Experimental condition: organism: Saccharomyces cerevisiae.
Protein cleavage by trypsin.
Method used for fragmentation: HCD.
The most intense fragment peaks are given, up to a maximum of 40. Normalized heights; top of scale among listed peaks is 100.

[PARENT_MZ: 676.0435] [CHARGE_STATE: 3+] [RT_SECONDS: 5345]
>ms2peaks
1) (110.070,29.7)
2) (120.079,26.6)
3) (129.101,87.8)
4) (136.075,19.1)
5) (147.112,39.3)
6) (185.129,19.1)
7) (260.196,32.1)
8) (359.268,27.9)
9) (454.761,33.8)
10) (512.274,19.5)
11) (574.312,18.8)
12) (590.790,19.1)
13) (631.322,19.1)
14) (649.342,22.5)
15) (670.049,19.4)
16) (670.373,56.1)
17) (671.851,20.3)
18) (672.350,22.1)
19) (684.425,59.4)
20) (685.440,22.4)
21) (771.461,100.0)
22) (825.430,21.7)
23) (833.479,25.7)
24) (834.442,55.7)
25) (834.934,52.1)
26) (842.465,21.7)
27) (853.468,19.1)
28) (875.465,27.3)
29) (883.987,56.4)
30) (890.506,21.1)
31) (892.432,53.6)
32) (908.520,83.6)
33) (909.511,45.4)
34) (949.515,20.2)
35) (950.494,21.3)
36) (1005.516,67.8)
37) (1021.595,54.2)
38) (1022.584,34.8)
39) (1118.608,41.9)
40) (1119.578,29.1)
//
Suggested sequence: KMTAQNFAIIHSPIDVLK
Assignment confidence: 99%
Mods: none
Molecular formula: C92H152N24O25S
Error: +0.3 ppm
Intensity explained: 75%
Neutral mass: 2025.109 Da
Interpreted peaks: y7 = 771.461; y1-18 = 129.101; y8 = 908.520; b9 = 1005.516; y6 = 684.425; y16^2 = 883.987; precursor-17^3 = 670.373; b15^2 = 834.442; y9 = 1021.595; b8 = 892.432; b10 = 1118.608; y1 = 147.112; y8^2 = 454.761; y2 = 260.196; imm H = 110.070; y3 = 359.268; b16-17^2 = 875.465; imm F = 120.079; y15^2 = 833.479; b12^2 isotope = 672.350; b15-18^2 = 825.430; y8-18 = 890.506; b12^2 = 671.851; y17^2 = 949.515; precursor-18^3 = 670.049; internal-AI = 185.129